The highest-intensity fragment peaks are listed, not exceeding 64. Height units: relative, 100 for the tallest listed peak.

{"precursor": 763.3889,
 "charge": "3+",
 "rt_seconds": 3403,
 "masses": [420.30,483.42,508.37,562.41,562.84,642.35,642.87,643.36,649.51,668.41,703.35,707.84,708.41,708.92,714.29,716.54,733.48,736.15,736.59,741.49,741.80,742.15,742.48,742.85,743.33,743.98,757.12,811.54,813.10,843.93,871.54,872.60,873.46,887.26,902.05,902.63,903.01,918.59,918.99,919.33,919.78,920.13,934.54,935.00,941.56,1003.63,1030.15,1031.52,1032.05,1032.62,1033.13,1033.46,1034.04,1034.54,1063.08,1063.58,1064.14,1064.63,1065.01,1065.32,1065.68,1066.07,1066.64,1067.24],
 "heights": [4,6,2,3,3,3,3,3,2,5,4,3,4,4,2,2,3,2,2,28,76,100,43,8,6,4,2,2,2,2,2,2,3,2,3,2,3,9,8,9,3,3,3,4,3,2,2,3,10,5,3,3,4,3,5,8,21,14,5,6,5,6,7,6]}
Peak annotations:
  508.37 y2 +GK(tmtpro)
  668.41 y3 +C(cam)
  420.30 b1 +(tmtpro)-D
  919.33 b10^2+
Candidates: {"(tmtpro)-DLK(tmtpro)C(cam)C(cam)MGM(ox)C(cam)GK(tmtpro)": "probable, 85%"}
Theoretical neutral mass: 2287.1437 Da | Precursor mass error: +0.5 ppm | Intensity explained: 4% | Bonds covered: 4 of 10 | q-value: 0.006 | Neutral mass: 2287.145 Da | Order not shown by the fragments: L2-M8

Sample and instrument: Biological source: Macaca mulatta. Conditions of this sample: run type: fraction series; material: seminal fluid; mixed conditions: pre-THC, moderate THC, heavy THC and post-discontinuation samples plus pooled reference. The proteins had been digested by trypsin. Note that the instrument was Orbitrap Fusion. Fragment m/z values are accurate only to about 0.5.